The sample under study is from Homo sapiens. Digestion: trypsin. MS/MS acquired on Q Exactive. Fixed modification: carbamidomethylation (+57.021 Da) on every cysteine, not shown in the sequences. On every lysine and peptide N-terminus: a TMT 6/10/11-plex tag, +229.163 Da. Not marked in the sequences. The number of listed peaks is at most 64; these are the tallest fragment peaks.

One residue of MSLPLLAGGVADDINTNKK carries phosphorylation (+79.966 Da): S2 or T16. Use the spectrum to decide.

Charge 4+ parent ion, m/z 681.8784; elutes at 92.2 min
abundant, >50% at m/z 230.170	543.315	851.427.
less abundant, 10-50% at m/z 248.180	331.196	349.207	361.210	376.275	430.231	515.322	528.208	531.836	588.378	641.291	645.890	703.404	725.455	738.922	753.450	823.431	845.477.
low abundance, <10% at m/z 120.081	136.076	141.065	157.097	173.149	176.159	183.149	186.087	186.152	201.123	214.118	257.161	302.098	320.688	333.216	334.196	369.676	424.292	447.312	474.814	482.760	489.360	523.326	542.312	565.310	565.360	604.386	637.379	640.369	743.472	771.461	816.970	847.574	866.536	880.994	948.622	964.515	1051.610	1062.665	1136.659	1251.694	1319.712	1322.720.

For b3 at 641.291, y9++ at 738.922 and b5 at 851.427, S2 gives a match and placement on T16 gives none. MS(+79.97)LPLLAGGVADDINTNKK, modified at S2.

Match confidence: almost certain, 99%
Peak assignments: b3-H3PO4 543.315; tag ion 230.170; b5 851.427; b2-H3PO4 430.231; b3 641.291; y9++ 738.922; y1 376.275; b5-H3PO4 753.450; y6++ 588.378; y7++ 645.890; y5++ 531.836; y8++ 703.404; b1 361.210; a5 823.431; y12++ 845.477; b2 528.208; y4++ 474.814; y13++ 880.994; b6 964.515; b4-H3PO4 640.369; y5 1062.665; internal-ADD 302.098; internal-AGG 186.087; y3 847.574; internal-GGV 214.118; y3++ 424.292; a1 333.216; y5-NH3++ 523.326; y11++ 816.970; b9-H3PO4 1051.610; y4 948.622; internal-GV 157.097; y7-NH3++ 637.379; b6-H3PO4 866.536